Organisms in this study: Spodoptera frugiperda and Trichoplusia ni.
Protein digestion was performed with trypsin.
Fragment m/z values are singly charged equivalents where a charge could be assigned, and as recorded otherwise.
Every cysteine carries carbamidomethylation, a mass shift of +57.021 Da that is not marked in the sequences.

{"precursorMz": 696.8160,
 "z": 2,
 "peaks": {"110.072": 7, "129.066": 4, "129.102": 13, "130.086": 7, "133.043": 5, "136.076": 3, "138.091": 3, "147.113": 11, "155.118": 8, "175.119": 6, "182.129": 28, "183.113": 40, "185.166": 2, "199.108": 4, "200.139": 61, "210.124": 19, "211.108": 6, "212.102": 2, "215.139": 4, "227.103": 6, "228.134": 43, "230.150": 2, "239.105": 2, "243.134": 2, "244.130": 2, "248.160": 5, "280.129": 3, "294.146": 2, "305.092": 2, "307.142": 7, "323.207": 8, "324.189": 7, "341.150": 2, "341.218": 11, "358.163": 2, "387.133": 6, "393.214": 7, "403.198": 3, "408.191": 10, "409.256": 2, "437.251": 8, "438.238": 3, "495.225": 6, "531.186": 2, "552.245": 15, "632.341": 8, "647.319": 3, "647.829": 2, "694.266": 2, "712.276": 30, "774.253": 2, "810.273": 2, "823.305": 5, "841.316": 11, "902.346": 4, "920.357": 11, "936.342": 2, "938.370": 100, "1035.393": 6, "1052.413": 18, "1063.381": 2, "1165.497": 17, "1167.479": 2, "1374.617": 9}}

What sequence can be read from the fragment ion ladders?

Precursor m/z = 696.8160, charge = 2+, neutral mass = 1391.617 Da.

Starting from water plus a proton (19.018), the y series reads from the C-terminus:
y1 147.113: +128.095 = K
y2 248.160: +101.047 = T
y3 408.191: +160.031 = C(+57.02)
y4 495.225: +87.034 = S
y5 552.245: +57.020 = G
y6 712.276: +160.031 = C(+57.02)
y7 841.316: +129.040 = E
y8 938.370: +97.054 = P
y9 1052.413: +114.043 = N
y10 1165.497: +113.084 = L/I
Step from the last y ion to MH+: 227.13 = maybe A + R, or L/I + N, or Q + V; order not shown

b fragments, read from the N-terminus, starting with one proton (1.007):
b2 228.134: +227.127 = maybe A + R, or L/I + N, or Q + V; order not shown
b3 341.218: +113.084 = L/I

Putting the steps together: <227.127>LNPECGSCTK. This is not a full sequence. I and L are not distinguished.

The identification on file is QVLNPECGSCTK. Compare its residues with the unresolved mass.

Gap 227.127 -> QV (227.127)
The peptide's calculated mass is 1391.617 Da.

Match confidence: 99%
Fragment annotation:
- 147.113: y1
- 248.160: y2
- 408.191: y3
- 495.225: y4
- 552.245: y5
- 712.276: y6
- 841.316: y7
- 938.370: y8
- 1052.413: y9
- 1165.497: y10
- 228.134: b2
- 341.218: b3
- 129.102: y1-H2O
- 130.086: y1-NH3
- 230.150: y2-H2O
- 694.266: y6-H2O
- 823.305: y7-H2O
- 920.357: y8-H2O
- 1035.393: y9-NH3
- 210.124: b2-H2O
- 211.108: b2-NH3
- 323.207: b3-H2O
- 324.189: b3-NH3
- 437.251: b4-H2O
- 438.238: b4-NH3
- 200.139: a2
- 199.108: int PE-CO
- 212.102: int NP
- 227.103: int PE
- 305.092: int CGS
- 387.133: int PEC
- 531.186: int PECGS
- 133.043: imm. C(cam)